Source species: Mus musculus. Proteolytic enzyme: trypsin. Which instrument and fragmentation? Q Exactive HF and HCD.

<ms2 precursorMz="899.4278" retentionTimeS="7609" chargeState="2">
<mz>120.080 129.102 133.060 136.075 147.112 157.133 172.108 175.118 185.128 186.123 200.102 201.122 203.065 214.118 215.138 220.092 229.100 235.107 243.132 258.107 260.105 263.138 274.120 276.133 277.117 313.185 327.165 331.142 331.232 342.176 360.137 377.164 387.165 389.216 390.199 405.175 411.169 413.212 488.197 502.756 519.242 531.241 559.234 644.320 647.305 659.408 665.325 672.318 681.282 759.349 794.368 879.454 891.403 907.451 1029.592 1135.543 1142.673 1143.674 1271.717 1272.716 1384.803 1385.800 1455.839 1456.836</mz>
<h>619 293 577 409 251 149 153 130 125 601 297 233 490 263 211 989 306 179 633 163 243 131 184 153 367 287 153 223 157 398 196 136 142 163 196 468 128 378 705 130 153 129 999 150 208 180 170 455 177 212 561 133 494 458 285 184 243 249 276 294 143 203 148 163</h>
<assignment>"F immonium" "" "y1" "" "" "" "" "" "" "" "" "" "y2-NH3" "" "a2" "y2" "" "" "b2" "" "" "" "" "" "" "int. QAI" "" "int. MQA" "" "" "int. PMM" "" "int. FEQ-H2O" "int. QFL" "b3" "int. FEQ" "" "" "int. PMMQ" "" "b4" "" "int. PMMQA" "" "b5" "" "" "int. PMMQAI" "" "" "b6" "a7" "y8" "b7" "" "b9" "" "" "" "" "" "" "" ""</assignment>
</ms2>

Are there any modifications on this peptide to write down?
None to report.

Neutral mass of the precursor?
The calculation (m/z − 1.00728) × 2 returns 1796.841 Da.

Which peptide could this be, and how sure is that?
IEFEQFLPMMQAISN
Confidence: near certain, 99%